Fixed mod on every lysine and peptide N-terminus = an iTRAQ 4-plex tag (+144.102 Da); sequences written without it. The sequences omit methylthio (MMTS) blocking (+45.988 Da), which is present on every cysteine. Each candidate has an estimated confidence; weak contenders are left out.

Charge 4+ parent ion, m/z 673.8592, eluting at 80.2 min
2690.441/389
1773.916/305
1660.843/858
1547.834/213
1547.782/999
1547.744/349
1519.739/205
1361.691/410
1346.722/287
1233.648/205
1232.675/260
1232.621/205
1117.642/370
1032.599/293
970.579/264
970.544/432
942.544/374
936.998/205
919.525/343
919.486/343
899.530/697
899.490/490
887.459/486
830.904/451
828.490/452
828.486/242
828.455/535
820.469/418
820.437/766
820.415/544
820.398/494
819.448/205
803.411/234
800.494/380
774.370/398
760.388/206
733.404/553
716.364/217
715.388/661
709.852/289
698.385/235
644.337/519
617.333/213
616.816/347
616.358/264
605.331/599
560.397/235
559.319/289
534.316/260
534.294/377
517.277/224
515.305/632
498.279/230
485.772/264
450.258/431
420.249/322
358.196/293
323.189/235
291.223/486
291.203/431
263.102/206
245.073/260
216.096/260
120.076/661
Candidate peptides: {"RVDEALAAFDEGEILVSQANEK": "99%"}
Formula: C111[13C]6H190N30[15N]2O40
Calculated mass: 2691.3959 Da
Explained intensity: 58%
Cleavages seen: 18 of 21
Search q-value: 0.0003
Measured neutral mass: 2691.408 Da
Residues the ladder does not order: R1-D3, E21-K22
Peak identities:
  216.10 internal SQ
  263.10 internal FD
  358.20 b5(2+)
  420.25 y2
  450.26 b7(2+)
  485.77 b8(2+)
  498.28 b3-NH3
  515.31 b3
  517.28 y3-NH3
  534.29 y3
  559.32 b9(2+)
  605.33 y4
  616.82 b10(2+)
  644.34 b4
  709.85 b12(2+)
  715.39 b5
  716.36 y5-NH3
  733.40 y5
  774.37 b13(2+)
  803.41 y6-NH3
  820.44 y6
  828.46 b6
  830.90 b14(2+)
  887.46 b15(2+)
  899.49 b7
  919.49 y7
  937.00 b16(2+)
  942.54 a8
  970.54 b8
  1032.60 y8
  1232.62 b10
  1361.69 b11
  1519.74 a13
  1547.74 b13
  1660.84 b14
  1773.92 b15

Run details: Species: Arabidopsis thaliana. Recorded for this sample: material: root; fraction: SCX fraction 48. Digestion was done with trypsin. Instrument | TripleTOF 5600.